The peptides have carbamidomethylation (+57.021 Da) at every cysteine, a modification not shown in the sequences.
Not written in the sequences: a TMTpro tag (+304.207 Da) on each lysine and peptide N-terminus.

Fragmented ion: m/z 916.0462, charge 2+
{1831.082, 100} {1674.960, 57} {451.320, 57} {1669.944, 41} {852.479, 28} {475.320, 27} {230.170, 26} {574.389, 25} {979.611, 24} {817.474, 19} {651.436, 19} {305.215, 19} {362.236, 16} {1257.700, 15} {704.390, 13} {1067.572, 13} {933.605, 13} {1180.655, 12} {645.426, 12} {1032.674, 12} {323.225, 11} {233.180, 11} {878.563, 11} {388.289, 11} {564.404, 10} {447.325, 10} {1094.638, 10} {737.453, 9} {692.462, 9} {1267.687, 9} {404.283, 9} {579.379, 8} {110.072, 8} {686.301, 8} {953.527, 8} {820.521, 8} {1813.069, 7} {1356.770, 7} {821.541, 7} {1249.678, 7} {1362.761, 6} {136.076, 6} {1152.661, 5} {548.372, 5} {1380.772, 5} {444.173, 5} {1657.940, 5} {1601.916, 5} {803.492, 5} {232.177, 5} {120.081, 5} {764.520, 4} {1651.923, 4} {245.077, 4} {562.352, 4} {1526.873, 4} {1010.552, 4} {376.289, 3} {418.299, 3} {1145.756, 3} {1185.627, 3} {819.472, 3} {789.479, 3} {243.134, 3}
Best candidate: GIVYDTGGLSIK [confident, 99%]
Calculated mass: 1830.0748 Da; Backbone bonds with an ion: 11 of 11; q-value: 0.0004; Protein match: Probable aminopeptidase NPEPL1 (NPEPL1, A0A9F5IW83); Protein's organism: Python bivittatus
What each peak is: 1831.082 [precursor] | 451.320 [y1] | 852.479 [b5] | 475.320 [b2] | 574.389 [b3] | 979.611 [y7] | 651.436 [y3] | 305.215 [tag ion] | 362.236 [b1] | 1257.700 [y9] | 1067.572 [b8] | 1180.655 [b9] | 878.563 [y6] | 564.404 [y2] | 447.325 [a2] | 1094.638 [y8] | 737.453 [b4] | 1267.687 [b10] | 953.527 [b6] | 1356.770 [y10] | 821.541 [y5] | 1249.678 [b10-H2O] | 1362.761 [b11-H2O] | 136.076 [Imm-Y] | 1152.661 [a9] | 1380.772 [b11] | 764.520 [y4] | 1010.552 [b7]

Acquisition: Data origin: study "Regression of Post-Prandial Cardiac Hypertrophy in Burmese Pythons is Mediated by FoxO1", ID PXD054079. The sample comes from Python bivittatus. Experimental condition: material: heart ventricle tissue; mixed: pooled feeding timepoints (TMT multiplex). Digestion: trypsin. The data come from Q Exactive HF-X. The software merged each recognised isotope cluster into one peak at charge 1.